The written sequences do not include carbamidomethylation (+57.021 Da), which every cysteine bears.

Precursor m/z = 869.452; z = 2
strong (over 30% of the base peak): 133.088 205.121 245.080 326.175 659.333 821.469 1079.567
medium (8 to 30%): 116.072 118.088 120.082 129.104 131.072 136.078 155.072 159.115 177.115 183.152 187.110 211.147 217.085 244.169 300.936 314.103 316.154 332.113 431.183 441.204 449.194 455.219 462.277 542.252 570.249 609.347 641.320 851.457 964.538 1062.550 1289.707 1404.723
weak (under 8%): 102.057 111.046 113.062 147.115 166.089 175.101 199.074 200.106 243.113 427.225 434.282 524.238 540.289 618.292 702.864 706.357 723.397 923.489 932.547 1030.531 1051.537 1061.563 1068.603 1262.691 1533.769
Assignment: KYGIFNQLDPIDESV
ID confidence: 99%
Formula: C79H120N18O26
Calculated monoisotopic mass: 1736.8621 Da
Bond coverage: 10 of 14
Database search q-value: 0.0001
Source protein: PTS system trehalose-specific EIIBC component (treP, A0AAW9K8C0)
Species: Carnobacterium maltaromaticum
Measured neutral mass: 1736.889 Da
Residues the ladder does not order: K1-I4, P10-I11
Peak labels: b9 (1079.567), y2 (205.121), int. LDP (326.175), y6 (659.333), int. DE (245.080), b11 (1289.707), int. PIDE (455.219), b8 (964.538), int. PI-28 (183.152), int. DES (332.113), y1 (118.088), int. DPID (441.204), b4 (462.277), int. PIDES (542.252), int. ES (217.085), b7 (851.457), immonium F (120.082), int. PI (211.147), y4-18 (431.183), b5 (609.347), b9-17 (1062.550), y2-18 (187.110), b12 (1404.723), int. DES-18 (314.103), y3-18 (316.154), immonium Y (136.078), y4 (449.194), y6-18 (641.320), b6-17 (706.357), immonium E (102.057), b9-18 (1061.563), b9^2 (540.289), b6 (723.397), a4 (434.282), int. ES-18 (199.074), b12^2 (702.864), b13 (1533.769), int. NQ (243.113)

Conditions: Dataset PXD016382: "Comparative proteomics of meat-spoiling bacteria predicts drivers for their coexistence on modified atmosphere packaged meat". Sample conditions: material: bacterial cells; medium: meat simulation medium; time: exponential growth phase. Digestion: trypsin. MS2 spectra: HCD, acquired on Q Exactive HF-X.